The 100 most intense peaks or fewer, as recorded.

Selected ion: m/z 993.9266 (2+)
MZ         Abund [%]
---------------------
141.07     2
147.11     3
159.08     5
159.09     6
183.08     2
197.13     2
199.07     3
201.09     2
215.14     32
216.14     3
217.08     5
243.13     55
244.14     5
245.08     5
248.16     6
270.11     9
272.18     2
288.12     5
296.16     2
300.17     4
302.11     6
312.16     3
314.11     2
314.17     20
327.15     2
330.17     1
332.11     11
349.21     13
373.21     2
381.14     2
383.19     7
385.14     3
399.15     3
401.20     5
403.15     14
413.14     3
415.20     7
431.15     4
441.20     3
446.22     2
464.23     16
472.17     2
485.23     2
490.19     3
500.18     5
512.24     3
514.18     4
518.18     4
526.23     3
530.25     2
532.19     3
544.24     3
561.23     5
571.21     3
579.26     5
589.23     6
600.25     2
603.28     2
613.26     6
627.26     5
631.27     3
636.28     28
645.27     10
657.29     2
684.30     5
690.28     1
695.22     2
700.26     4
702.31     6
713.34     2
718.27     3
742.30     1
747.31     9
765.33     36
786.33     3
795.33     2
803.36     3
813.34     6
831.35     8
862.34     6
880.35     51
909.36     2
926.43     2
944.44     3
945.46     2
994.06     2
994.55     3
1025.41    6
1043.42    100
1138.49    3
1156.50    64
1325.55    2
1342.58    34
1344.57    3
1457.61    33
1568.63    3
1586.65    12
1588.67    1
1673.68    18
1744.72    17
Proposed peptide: LEASEDWLYDEGDDTTK
Confidence in the match: near certain, 99%
Modified residues: none
Molecular formula: C85H123N19O36
Bonds covered: 15 of 16
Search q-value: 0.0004
Protein match: Heat shock protein Hsp88 (BJF96_g2480, A0A2J8CB36)
Position in protein: 619-635
Species: Verticillium dahliae
What each peak is: {"141.07": "int(AS-18)", "147.11": "y(1)", "159.08": "int(AS)", "159.09": "immonium W", "183.08": "int(EA-18)", "199.07": "int(SE-18)", "201.09": "int(EA)", "215.14": "a(2)", "216.14": "a(2)+i", "217.08": "int(SE)", "243.13": "b(2)", "244.14": "b(2)+i", "245.08": "int(ED)", "248.16": "y(2)", "270.11": "int(EAS-18)", "272.18": "int(WL-28)", "288.12": "int(EAS)", "296.16": "b(3)-18", "300.17": "int(WL)", "302.11": "int(DW)", "314.17": "b(3)", "332.11": "int(SED)", "349.21": "y(3)", "373.21": "a(4)", "383.19": "b(4)-18", "401.20": "b(4)", "403.15": "int(ASED)", "413.14": "int(EDW-18)", "415.20": "int(DWL)", "431.15": "int(EDW)", "446.22": "y(4)-18", "464.23": "y(4)", "512.24": "b(5)-18", "530.25": "b(5)", "544.24": "int(EDWL)", "579.26": "y(5)", "627.26": "b(6)-18", "636.28": "y(6)", "645.27": "b(6)", "747.31": "y(7)-18", "765.33": "y(7)", "803.36": "a(7)", "813.34": "b(7)-18", "831.35": "b(7)", "862.34": "y(8)-18", "880.35": "y(8)", "926.43": "b(8)-18", "944.44": "b(8)", "1025.41": "y(9)-18", "1043.42": "y(9)", "1138.49": "y(10)-18", "1156.50": "y(10)", "1325.55": "y(11)-17", "1342.58": "y(11)", "1457.61": "y(12)", "1568.63": "y(13)-18", "1586.65": "y(13)", "1673.68": "y(14)", "1744.72": "y(15)"}

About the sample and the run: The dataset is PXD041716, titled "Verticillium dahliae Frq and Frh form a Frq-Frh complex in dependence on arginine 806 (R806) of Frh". Sample species: Verticillium dahliae JR2. Sample details: strain: JR2; material: mycelium; medium: simulated xylem medium; time: 2 days; extract: GFP pull-down eluate. Enzymatic digestion was performed using trypsin. Mass spectrometer used: Q Exactive HF. Fragments with a clear isotope pattern were recalculated as singly charged ions.